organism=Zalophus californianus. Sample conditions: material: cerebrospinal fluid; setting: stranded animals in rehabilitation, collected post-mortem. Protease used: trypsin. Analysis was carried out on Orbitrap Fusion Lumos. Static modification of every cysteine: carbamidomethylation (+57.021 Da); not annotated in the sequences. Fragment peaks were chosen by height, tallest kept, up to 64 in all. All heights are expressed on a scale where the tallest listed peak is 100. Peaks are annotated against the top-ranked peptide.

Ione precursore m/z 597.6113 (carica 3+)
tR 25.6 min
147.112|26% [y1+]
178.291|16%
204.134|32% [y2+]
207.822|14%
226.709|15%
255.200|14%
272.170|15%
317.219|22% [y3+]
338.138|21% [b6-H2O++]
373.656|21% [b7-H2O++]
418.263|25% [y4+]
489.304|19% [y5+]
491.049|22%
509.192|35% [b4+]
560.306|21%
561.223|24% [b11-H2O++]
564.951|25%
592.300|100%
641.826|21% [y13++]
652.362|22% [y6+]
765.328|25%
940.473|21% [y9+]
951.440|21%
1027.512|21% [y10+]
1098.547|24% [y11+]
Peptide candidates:
1. M(+15.99)HSHPSASSNSYATLGK | 99%
Monoisotopic mass: 1789.8053 Da
Matched intensity: 54%
Cleavages seen: 10 of 16
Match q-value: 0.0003
Species: Zalophus californianus